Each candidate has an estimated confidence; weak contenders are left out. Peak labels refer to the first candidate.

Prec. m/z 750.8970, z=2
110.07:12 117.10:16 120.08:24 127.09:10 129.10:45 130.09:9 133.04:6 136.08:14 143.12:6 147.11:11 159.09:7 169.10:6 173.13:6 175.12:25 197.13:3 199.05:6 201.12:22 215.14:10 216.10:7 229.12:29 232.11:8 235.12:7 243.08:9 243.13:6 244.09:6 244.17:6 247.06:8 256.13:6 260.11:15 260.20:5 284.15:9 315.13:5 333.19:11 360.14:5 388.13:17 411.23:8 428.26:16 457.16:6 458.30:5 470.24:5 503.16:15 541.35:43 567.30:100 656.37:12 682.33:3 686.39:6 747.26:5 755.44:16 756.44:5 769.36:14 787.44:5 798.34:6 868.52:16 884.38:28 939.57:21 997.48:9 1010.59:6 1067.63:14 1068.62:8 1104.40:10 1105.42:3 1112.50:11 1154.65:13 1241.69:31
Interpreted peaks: {"y1 +R": 175.12, "y4 +PGV": 428.26, "y5 +L": 541.35, "y6 +D": 656.37, "y7 +V": 755.44, "y8 +L": 868.52, "y9 +A": 939.57, "y10 +A": 1010.59, "y11 +G": 1067.63, "y12 +S": 1154.65, "y13 +S": 1241.69, "b2 +VC(cam)": 260.11, "y4-NH3": 411.23, "a2": 232.11, "int. SGA": 216.10, "immonium C(cam)": 133.04}
Sequence: VC(cam)SSGAALVDLPGVR
Confidence in the match: confident
Formula: C63H109N19O21S
Mass error: +1.9 ppm
Explained intensity: 31%
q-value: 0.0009
Stretches of unproven order: V1-C2, P12-V14

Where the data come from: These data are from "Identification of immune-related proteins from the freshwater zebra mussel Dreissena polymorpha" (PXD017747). The origin of the sample is Dreissena polymorpha. The proteins had been digested by trypsin. Analysis was carried out on Q Exactive HF.